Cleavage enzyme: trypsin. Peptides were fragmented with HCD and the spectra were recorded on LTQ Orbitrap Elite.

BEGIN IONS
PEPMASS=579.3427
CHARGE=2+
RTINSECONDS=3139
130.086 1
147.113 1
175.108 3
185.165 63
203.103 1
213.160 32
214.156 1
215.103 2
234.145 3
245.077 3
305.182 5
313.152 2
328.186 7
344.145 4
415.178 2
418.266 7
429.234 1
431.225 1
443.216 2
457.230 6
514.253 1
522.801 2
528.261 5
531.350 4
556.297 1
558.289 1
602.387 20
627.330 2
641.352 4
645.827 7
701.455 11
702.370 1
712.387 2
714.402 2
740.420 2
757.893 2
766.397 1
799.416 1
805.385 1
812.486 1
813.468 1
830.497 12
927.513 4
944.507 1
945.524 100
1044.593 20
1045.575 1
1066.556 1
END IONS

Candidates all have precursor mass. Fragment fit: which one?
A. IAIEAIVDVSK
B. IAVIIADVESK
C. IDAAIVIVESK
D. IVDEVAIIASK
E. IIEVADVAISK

Candidate D. A count of matched b and y ions gives 4 for A, 4 for B, 4 for C, 17 for D and 7 for E.

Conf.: 0.99
Peaks accounted for: 130.086 (y1-NH3) | 147.113 (y1) | 185.165 (a2) | 213.160 (b2) | 215.103 (internal-VD) | 234.145 (y2) | 245.077 (internal-DE) | 305.182 (y3) | 328.186 (b3) | 344.145 (internal-VDE) | 418.266 (y4) | 429.234 (a4) | 443.216 (internal-VDEV) | 457.230 (b4) | 522.801 (y10++) | 531.350 (y5) | 556.297 (b5) | 602.387 (y6) | 627.330 (b6) | 701.455 (y7) | 740.420 (b7) | 812.486 (y8-H2O) | 813.468 (y8-NH3) | 830.497 (y8) | 927.513 (y9-H2O) | 945.524 (y9) | 1044.593 (y10)